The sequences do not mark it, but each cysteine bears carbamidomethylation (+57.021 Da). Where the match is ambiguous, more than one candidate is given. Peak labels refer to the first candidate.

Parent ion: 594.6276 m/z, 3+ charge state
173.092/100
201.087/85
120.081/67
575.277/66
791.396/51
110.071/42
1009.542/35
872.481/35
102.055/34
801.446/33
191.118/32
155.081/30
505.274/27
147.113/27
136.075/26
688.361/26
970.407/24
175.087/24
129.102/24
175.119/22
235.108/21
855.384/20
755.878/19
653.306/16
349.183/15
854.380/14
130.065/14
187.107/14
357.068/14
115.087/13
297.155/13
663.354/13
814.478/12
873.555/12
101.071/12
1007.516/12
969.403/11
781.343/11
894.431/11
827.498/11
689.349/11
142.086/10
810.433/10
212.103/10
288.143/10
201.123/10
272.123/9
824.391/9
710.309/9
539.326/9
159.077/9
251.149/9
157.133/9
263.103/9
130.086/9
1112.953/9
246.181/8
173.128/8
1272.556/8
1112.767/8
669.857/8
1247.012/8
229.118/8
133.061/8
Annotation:
  175.119 y_1
  349.183 y_3
  575.277 y_5
  288.143 y_5^2+
  688.361 y_6
  801.446 y_7
  872.481 y_8
  1009.542 y_9
  505.274 y_9^2+
  669.857 y_12^2+
  755.878 y_14^2+
  791.396 y_15^2+
  201.087 b_2
  272.123 b_3
  173.092 a_2
  201.123 DI-CO internal
  229.118 DI internal
  251.149 IH internal
  102.055 immonium E
  110.071 immonium H
Interpretation: AEAGDTDIHALLPESSR [secure, 99%]
Chemical formula: C74H120N22O29
Explained intensity: 50%
Bonds covered: 10 of 16
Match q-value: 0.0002
Taxon: Mycobacterium tuberculosis
Observed mass: 1780.861 Da
Residues the ladder does not order: A1-E2, G4-D5, T6-I8, P13-E14

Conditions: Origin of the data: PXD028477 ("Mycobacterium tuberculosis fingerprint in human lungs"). Species in the dataset: Homo sapiens and Mycobacterium tuberculosis H37Rv. Experimental condition: material: exhaled breath condensate; extract: total protein, trypsin digest. Proteins were cut into peptides with trypsin. Data acquired on Q Exactive HF-X.